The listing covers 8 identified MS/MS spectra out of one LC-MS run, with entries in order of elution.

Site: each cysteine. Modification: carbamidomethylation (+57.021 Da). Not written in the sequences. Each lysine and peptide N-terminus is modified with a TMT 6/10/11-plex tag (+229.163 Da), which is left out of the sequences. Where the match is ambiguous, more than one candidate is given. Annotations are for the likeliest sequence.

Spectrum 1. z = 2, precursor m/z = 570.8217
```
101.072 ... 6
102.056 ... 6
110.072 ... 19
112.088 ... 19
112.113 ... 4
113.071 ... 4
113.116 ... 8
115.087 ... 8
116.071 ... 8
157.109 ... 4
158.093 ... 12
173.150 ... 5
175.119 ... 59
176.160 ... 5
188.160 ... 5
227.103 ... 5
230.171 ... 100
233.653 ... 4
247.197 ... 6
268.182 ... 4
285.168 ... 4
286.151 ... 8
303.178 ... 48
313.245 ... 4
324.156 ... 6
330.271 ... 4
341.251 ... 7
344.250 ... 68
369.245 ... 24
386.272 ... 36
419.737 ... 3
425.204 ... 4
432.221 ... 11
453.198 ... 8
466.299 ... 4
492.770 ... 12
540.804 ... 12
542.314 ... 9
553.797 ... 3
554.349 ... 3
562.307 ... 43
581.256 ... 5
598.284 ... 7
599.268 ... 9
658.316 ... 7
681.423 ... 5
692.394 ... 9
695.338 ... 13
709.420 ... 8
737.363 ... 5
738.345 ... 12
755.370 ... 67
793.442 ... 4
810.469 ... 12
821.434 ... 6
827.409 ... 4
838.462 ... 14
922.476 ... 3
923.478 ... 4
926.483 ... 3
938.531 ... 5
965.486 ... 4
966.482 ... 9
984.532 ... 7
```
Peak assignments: y1 +R = 175.119, y2 +Q = 303.178, y3 +E = 432.221, y5 +PE = 658.316, y6 +P = 755.370, b1 +R = 386.272, b4 +PPE = 709.420, b5 +E = 838.462, b5²⁺ = 419.737, y1-H2O = 157.109, y1-NH3 = 158.093, y2-H2O = 285.168, y2-NH3 = 286.151, y6-H2O = 737.363, y6-NH3 = 738.345, b2-NH3 = 466.299, b4-NH3 = 692.394, b5-NH3 = 821.434, a4 = 681.423, a5 = 810.469, prec-NH3²⁺ = 562.307, internal PE = 227.103, internal PPE = 324.156, internal PPEE = 453.198, internal PPEEQ = 581.256, immonium Q = 101.072, immonium E = 102.056, immonium R-NH3 = 112.088, intact tag = 230.171
Match: RPPEEQR
Confidence in the match: 0.99
Not ruled out: none
Order not shown by the fragments: P3-E4

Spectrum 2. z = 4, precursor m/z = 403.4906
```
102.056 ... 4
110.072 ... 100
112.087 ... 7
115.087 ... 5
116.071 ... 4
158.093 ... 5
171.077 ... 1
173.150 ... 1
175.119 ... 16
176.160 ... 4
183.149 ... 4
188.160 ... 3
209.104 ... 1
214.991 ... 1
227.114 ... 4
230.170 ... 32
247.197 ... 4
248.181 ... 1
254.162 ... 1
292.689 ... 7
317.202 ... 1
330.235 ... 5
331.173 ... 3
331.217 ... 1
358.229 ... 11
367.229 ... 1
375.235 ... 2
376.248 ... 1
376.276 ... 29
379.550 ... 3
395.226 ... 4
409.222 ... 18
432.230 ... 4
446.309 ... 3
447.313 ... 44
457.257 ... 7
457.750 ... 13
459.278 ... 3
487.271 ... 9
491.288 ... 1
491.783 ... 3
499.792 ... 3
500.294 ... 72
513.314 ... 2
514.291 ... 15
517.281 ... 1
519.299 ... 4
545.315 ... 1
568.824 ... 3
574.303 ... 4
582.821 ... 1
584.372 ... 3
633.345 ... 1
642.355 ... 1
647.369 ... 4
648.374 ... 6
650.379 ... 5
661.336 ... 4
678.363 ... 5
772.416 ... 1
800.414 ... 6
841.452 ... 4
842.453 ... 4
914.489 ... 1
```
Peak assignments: y1 +K = 376.276, y2 +A = 447.313, y3 +H = 584.372, y3²⁺ = 292.689, b1 +Q = 358.229, b2 +E = 487.271, b3 +S = 574.303, b4 +S = 661.336, b5²⁺ +R = 409.222, b6 +P = 914.489, b6²⁺ = 457.750, b7²⁺ +L = 514.291, b8²⁺ +H = 582.821, b5-NH3 = 800.414, a1 = 330.235, a2 = 459.278, a4 = 633.345, internal HA = 209.104, internal RP = 254.162, internal SSR = 331.173, immonium E = 102.056, immonium H = 110.072, immonium R-NH3 = 112.087, intact tag = 230.170
Match: QESSRPLHAK
Confidence in the match: 0.99
Not ruled out: none
Order not shown by the fragments: none

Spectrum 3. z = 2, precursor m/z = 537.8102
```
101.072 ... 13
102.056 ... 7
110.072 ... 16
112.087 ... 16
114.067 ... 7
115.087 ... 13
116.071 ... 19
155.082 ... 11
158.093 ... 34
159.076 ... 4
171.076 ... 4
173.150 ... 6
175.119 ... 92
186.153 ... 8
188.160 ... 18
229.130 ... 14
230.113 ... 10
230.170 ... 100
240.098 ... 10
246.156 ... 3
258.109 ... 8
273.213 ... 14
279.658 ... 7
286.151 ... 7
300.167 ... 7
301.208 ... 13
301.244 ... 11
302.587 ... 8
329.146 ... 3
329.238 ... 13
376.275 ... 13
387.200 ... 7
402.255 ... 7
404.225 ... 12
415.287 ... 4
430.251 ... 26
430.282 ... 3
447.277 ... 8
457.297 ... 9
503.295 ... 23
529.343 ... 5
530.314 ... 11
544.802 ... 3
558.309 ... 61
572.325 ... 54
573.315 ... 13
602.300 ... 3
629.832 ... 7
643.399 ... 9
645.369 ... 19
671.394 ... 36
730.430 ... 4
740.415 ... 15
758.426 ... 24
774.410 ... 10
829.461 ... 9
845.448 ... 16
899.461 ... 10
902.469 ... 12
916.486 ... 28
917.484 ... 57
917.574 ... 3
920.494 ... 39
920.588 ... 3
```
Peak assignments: y1 +R = 175.119, y2 +A = 246.156, y4 +SA = 404.225, y6 +QL = 645.369, y7 +E = 774.410, b1 +A = 301.208, b2 +E = 430.251, b3 +Q = 558.309, b4 +L = 671.394, b5 +S = 758.426, b6 +A = 829.461, y1-NH3 = 158.093, y2-NH3 = 229.130, y3-NH3 = 300.167, y4-NH3 = 387.200, b5-H2O = 740.415, a1 = 273.213, a2 = 402.255, a3 = 530.314, a4 = 643.399, a5 = 730.430, internal SAA = 230.113, immonium Q = 101.072, immonium E = 102.056, immonium R-NH3 = 112.087, intact tag = 230.170
Match: AEQLSAAR
Confidence in the match: 0.99
Not ruled out: none
Order not shown by the fragments: none

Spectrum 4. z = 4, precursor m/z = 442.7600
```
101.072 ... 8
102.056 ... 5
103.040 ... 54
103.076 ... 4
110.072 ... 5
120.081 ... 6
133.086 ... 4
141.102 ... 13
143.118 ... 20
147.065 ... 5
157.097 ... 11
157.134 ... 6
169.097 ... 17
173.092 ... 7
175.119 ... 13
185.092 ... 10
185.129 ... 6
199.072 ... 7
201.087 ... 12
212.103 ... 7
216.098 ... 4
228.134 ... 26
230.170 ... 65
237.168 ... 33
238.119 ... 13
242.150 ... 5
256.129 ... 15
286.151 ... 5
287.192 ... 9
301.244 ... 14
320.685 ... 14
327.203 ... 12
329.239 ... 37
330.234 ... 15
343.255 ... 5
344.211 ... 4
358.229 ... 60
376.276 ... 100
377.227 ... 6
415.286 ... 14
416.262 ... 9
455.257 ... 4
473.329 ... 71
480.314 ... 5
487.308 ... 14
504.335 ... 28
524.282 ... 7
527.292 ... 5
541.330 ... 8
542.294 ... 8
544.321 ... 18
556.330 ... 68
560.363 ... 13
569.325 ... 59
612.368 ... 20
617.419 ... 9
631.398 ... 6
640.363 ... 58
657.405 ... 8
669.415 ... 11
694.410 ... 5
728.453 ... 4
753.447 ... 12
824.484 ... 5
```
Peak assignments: y1 +K = 376.276, y2 +P = 473.329, y2²⁺ = 237.168, y3 +S = 560.363, y4 +A = 631.398, y5 +P = 728.453, b1 +G = 287.192, b2 +A = 358.229, b4 +PN = 569.325, b5 +A = 640.363, b6 +L = 753.447, b7 +A = 824.484, a2 = 330.234, a4 = 541.330, a5 = 612.368, internal SPA-H2O = 238.119, internal SPA = 256.129, immonium E = 102.056, intact tag = 230.170
Match: GAPNALAESPASPK
Confidence in the match: 0.90
Not ruled out: none
Order not shown by the fragments: P3-N4, E8-S9

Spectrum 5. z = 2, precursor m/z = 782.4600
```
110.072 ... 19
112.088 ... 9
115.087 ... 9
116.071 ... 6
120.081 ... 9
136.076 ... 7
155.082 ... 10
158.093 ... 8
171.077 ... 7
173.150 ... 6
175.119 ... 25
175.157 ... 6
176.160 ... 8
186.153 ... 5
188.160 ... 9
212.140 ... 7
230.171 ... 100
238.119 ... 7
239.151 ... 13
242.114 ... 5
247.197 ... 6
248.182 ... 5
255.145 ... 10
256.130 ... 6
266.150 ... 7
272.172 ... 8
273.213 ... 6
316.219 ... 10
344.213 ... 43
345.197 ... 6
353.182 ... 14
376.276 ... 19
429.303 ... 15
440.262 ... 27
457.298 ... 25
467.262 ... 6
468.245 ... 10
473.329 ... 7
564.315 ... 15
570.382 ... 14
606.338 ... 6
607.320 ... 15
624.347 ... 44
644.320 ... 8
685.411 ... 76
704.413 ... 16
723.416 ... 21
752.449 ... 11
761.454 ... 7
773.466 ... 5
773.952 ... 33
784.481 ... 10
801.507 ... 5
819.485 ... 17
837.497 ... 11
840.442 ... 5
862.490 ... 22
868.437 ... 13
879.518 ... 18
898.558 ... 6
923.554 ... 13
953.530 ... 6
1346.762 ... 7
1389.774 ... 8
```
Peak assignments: y1 +R = 175.119, y2 +P = 272.172, y6 = 624.347, y8 +VR = 879.518, y8²⁺ = 440.262, b1 +N = 344.213, b2 +I = 457.298, b3 +L = 570.382, b4 +D = 685.411, b5 +V = 784.481, y1-NH3 = 158.093, y2-NH3 = 255.145, y6-H2O = 606.338, y6-NH3 = 607.320, y8-NH3 = 862.490, b6-NH3 = 923.554, a1 = 316.219, a2 = 429.303, prec-NH3²⁺ = 773.952, internal PAS-H2O = 238.119, internal PAS = 256.130, internal PPA = 266.150, internal PPAS = 353.182, immonium R-NH3 = 112.088, intact tag = 230.171
Match: NILDVRPPASPR
Confidence in the match: 0.90
Not ruled out: none
Order not shown by the fragments: P7-S10

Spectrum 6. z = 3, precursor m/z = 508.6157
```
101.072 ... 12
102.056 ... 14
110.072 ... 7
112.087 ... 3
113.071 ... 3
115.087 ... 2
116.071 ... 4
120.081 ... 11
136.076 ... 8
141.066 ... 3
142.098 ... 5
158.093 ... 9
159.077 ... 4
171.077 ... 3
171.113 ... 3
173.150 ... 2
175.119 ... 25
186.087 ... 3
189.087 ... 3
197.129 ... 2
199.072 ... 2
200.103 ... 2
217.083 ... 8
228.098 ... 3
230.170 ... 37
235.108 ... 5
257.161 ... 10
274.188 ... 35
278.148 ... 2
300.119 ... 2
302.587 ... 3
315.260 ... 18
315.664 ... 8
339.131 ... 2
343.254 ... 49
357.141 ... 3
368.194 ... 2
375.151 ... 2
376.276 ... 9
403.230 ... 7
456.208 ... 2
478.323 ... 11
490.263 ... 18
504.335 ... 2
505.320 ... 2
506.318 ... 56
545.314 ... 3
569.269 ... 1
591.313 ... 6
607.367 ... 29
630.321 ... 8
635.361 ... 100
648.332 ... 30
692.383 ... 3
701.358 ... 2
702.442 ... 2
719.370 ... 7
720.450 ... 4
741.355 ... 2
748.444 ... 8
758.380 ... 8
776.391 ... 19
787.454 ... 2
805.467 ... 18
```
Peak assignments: y1 +R = 175.119, y2 +V = 274.188, y3 +E = 403.230, y4 +S = 490.263, y5 +T = 591.313, y6 +G = 648.332, y7 +A = 719.370, y8 +G = 776.391, b1 +L = 343.254, b2 +Y = 506.318, b3 +E = 635.361, b4 +I = 748.444, b5 +G = 805.467, y1-NH3 = 158.093, y2-NH3 = 257.161, y6-H2O = 630.321, y6-H2O²⁺ = 315.664, y7-H2O = 701.358, y8-H2O = 758.380, b5-H2O = 787.454, a1 = 315.260, a2 = 478.323, a3 = 607.367, a4 = 720.450, internal GT-H2O = 141.066, internal GT = 159.077, internal TS-H2O = 171.077, internal IG = 171.113, internal GAG = 186.087, internal TS = 189.087, internal SE-H2O = 199.072, internal SE = 217.083, internal GTSE = 375.151, immonium E = 102.056, immonium R-NH3 = 112.087, immonium Y = 136.076, intact tag = 230.170
Match: LYEIGAGTSEVR
Confidence in the match: 0.99
Not ruled out: none
Order not shown by the fragments: none

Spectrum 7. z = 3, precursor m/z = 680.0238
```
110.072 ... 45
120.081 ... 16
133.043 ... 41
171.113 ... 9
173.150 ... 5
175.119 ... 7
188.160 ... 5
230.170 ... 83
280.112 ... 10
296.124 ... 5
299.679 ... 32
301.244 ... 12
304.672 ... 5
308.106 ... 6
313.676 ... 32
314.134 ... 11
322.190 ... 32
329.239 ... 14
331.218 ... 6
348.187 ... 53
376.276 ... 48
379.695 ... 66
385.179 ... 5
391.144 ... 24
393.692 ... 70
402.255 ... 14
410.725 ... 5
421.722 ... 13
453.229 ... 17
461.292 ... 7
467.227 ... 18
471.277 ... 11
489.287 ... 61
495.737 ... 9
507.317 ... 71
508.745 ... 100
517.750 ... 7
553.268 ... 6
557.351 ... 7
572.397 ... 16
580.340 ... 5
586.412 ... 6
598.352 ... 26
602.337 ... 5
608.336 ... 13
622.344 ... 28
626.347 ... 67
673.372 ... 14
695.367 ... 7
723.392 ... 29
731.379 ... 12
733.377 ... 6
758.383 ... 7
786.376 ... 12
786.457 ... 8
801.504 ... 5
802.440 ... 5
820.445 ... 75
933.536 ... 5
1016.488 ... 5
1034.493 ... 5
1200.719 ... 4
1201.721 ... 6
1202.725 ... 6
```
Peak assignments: y1 +K = 376.276, y2 +M = 507.317, y3 +D = 622.344, y4 +T = 723.392, y5 +P = 820.445, y5²⁺ = 410.725, y6 +L = 933.536, b1 +T = 331.218, b2 +A = 402.255, b3 +S = 489.287, b4 +H = 626.347, b4²⁺ = 313.676, b5 +C = 786.376, b5²⁺ = 393.692, b6²⁺ +F = 467.227, b7 +T = 1034.493, b7²⁺ = 517.750, b8²⁺ +A = 553.268, y5-H2O = 802.440, b3-H2O = 471.277, b4-H2O = 608.336, b4-H2O²⁺ = 304.672, b7-H2O = 1016.488, b7-H2O²⁺ = 508.745, a3 = 461.292, a4 = 598.352, a5 = 758.383, internal CF-CO = 280.112, internal PTD-H2O = 296.124, internal CF = 308.106, internal PTD = 314.134, immonium H = 110.072, immonium F = 120.081, immonium C(cam) = 133.043, intact tag = 230.170
Match: TASHCFTALPTDMK
Confidence in the match: 0.99
Not ruled out: none
Order not shown by the fragments: none

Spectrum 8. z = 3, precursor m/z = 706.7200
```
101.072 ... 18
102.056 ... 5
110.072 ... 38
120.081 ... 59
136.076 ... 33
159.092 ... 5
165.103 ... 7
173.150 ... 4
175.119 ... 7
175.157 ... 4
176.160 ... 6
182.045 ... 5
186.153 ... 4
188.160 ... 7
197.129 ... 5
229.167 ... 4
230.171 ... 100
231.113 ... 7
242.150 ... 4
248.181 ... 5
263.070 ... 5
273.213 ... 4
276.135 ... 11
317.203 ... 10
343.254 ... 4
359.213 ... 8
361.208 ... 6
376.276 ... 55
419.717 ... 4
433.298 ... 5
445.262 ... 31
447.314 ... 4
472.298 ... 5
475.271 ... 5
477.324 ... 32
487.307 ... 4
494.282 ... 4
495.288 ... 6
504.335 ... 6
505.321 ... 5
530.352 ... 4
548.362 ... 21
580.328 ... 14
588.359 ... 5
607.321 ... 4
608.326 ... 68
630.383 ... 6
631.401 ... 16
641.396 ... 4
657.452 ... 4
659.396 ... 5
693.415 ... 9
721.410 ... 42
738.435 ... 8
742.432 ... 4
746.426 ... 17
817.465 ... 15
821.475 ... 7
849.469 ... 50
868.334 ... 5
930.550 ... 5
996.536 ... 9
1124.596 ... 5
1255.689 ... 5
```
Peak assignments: y1 +K = 376.276, y2 +T = 477.324, y3 +A = 548.362, b1 +S = 317.203, b2 +Q = 445.262, b3 +Y = 608.326, b4 +L = 721.410, b5 +Q = 849.469, b6 +F = 996.536, b7 +Q = 1124.596, y3-H2O = 530.352, y4-CH4SO = 631.401, y5-CH4SO = 746.426, y6-CH4SO = 817.465, y7-CH4SO = 930.550, a3 = 580.328, a4 = 693.415, a5 = 821.475, internal LQ = 242.150, internal DM(ox) = 263.070, internal QF = 276.135, immonium Q = 101.072, immonium F = 120.081, immonium Y = 136.076, intact tag = 230.171
Match: SQYLQFQLADM(ox)ATK
Confidence in the match: 0.99
Not ruled out: none
Order not shown by the fragments: L8-M11

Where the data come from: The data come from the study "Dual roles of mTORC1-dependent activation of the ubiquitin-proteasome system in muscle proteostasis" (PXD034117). Source species: Mus musculus. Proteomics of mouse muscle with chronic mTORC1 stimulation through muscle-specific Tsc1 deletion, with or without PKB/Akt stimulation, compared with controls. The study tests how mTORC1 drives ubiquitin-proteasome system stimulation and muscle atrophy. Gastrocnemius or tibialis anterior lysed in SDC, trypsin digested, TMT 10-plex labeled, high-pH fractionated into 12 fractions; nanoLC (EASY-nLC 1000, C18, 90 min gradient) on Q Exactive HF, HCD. Recorded for this sample: material: skeletal muscle. Peptides were generated by digestion with trypsin. The spectra were recorded on Q Exactive HF.